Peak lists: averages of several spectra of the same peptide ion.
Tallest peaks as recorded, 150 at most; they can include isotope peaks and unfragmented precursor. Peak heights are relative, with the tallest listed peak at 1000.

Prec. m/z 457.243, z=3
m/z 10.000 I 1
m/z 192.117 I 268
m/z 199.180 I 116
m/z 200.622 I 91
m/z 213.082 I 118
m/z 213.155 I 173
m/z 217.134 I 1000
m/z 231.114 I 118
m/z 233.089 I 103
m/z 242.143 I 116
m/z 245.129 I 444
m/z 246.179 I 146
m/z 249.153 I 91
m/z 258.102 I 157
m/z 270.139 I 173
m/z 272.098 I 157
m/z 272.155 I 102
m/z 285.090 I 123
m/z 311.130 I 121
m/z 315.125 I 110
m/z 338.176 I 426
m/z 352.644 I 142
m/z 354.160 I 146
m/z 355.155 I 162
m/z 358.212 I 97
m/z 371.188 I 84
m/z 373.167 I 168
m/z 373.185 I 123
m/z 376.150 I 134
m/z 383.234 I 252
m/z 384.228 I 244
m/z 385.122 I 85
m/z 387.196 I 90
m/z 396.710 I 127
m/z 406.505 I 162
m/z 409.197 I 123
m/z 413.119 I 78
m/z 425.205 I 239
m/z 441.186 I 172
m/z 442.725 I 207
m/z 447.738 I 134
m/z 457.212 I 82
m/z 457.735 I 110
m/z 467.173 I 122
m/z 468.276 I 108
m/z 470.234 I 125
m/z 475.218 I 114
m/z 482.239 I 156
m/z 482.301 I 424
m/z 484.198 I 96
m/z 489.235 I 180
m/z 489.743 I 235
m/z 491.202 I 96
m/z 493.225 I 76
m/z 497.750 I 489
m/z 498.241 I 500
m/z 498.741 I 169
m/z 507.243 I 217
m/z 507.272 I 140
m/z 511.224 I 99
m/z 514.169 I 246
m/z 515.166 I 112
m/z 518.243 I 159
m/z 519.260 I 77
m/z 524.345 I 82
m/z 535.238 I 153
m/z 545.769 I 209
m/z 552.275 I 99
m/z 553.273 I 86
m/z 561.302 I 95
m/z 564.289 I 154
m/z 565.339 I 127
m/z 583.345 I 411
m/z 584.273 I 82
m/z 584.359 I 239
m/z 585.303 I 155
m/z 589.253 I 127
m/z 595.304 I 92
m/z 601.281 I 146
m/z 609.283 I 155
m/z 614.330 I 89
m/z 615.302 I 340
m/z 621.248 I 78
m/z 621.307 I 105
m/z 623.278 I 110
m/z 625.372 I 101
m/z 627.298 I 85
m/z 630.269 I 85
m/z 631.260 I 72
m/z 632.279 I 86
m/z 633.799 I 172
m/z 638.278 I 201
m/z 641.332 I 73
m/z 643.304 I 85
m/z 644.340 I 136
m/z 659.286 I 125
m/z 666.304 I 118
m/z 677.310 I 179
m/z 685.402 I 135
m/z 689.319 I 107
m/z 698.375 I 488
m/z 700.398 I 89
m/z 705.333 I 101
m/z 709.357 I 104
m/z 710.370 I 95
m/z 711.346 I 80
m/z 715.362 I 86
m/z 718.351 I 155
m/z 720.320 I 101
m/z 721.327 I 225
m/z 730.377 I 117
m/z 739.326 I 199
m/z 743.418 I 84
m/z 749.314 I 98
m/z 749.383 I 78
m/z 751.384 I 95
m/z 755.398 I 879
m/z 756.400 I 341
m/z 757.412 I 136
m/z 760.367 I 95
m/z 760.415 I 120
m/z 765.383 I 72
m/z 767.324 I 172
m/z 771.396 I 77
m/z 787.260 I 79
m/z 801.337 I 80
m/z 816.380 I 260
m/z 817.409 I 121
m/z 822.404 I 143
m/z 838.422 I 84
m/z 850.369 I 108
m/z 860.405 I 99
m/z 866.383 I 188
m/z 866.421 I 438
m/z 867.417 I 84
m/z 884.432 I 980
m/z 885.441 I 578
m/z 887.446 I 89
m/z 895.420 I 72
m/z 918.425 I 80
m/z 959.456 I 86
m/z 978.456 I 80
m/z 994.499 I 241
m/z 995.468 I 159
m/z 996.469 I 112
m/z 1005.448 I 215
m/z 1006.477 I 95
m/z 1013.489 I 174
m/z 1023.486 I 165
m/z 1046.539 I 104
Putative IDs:
- MLLQEGDTVHVK | 0.99
Calculated monoisotopic mass: 1368.7071 Da
Explained intensity: 40%
Bonds covered: 9 of 11
Order taken from the database: M1-L2, V11-K12
Peak labels:
- 217.134: a_2
- 884.432: y_8
- 755.398: y_7
- 885.441: y_8 isotope
- 498.241: y_9-NH3++
- 497.750: y_9-H2O++
- 698.375: y_6
- 245.129: b_2
- 866.421: y_8-H2O
- 338.176: int. TVH
- 482.301: y_4
- 583.345: y_5
- 756.400: y_7 isotope
- 615.302: b_5
- 192.117: y_3++
- 383.234: y_3
- 994.499: y_9-H2O
- 442.725: y_8++
- 498.741: y_9-NH3++ isotope
- 373.167: int. GDTV
- 995.468: y_9-NH3
- 246.179: y_2
- 757.412: y_7 2nd isotope
- 565.339: y_5-H2O
- 996.469: y_9-NH3 isotope
- 315.125: int. QEG
- 358.212: b_3
- 371.188: int. LQE
- 867.417: y_8-H2O isotope

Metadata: The sample was prepared from Zea mays. The technique used to fragment the peptides was CID.